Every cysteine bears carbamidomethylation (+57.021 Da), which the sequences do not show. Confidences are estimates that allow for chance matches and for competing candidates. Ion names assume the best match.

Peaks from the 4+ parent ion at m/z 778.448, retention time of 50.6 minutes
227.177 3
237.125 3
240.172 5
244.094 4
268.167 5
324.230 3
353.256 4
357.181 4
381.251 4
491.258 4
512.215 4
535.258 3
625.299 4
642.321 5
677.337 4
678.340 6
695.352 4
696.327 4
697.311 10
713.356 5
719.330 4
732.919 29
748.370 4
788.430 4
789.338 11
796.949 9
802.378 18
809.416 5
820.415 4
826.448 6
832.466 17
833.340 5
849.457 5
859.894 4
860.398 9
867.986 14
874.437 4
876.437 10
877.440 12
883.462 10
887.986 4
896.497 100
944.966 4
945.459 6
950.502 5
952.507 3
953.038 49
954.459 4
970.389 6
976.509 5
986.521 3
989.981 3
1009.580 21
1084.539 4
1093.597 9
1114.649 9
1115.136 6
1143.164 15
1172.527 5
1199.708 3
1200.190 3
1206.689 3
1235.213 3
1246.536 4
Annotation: int IL 227.177; int IGP 268.167; int PIL 324.230; int IGPI 381.251; b6-NH3 512.215; b7-NH3 625.299; b7 642.321; b8-H2O 695.352; b8-NH3 696.327; b8 713.356; y13++ 732.919; y14-NH3++ 788.430; y14++ 796.949; b9-NH3 809.416; b9 826.448; y15++ 832.466; y16++ 867.986; b10 883.462; y17-NH3++ 887.986; y17++ 896.497; y18++ 953.038; y19++ 1009.580; b12 1093.597; y21++ 1114.649; y22++ 1143.164; y23++ 1199.708; b13 1206.689; y24++ 1235.213
Assignment: TAAGNNIAIGPILLGAAQPVHVLTESATVRR (strong)
Molecular formula: C136H232N42O41; Share of listed intensity explained: 64%; Backbone bonds with an ion: 11 of 30; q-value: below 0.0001; Measured neutral mass: 3109.763 Da; Residues whose order the peaks leave open: T1-I7, P11-I12, P19-R31

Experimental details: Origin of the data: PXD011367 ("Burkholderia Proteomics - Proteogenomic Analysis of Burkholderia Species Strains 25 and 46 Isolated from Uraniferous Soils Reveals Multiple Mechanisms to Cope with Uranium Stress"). Source organism: Burkholderia sp. H5.7(2011). The sample: strain: SRS-46; genome: SAMN08567954; material: cells; treatment: untreated (no uranium); dose: 0 µM uranium; time: 1 day; medium: 4 M medium with 0.04% yeast extract. For digestion, trypsin was used. The measurements were made on Q Exactive.